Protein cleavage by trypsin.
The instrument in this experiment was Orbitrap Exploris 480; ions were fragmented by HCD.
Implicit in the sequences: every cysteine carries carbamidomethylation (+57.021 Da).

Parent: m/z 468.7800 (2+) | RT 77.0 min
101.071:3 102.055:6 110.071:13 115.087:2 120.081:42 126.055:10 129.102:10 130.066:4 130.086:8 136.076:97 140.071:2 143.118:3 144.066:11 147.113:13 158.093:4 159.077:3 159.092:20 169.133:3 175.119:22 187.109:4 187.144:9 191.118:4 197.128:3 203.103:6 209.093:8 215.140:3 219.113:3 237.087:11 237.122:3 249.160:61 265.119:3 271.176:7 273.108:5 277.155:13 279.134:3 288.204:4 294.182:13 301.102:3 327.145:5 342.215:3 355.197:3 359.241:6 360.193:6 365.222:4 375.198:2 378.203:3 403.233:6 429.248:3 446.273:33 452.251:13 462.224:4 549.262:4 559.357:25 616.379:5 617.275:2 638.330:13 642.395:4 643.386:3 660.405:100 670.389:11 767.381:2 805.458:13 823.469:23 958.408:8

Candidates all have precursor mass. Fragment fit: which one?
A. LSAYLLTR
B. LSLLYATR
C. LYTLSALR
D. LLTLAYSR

C
The b and y ions that match come to 2 for A, 2 for B, 9 for C and 2 for D.

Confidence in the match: 99%
Peak assignments:
imm Y: 136.08
y1-NH3: 158.09
internal SA: 159.08
y1: 175.12
internal TL-CO: 187.14
internal TL-H2O: 197.13
internal TL: 215.14
internal YT-CO: 237.12
a2: 249.16
internal YT: 265.12
y2-NH3: 271.18
b2: 277.16
y2: 288.20
y3-NH3: 342.22
y3: 359.24
b3-H2O: 360.19
b3: 378.20
y7-H2O++: 403.23
y4-NH3: 429.25
y4: 446.27
y5: 559.36
y6-H2O: 642.40
y6: 660.41
y7-H2O: 805.46
y7: 823.47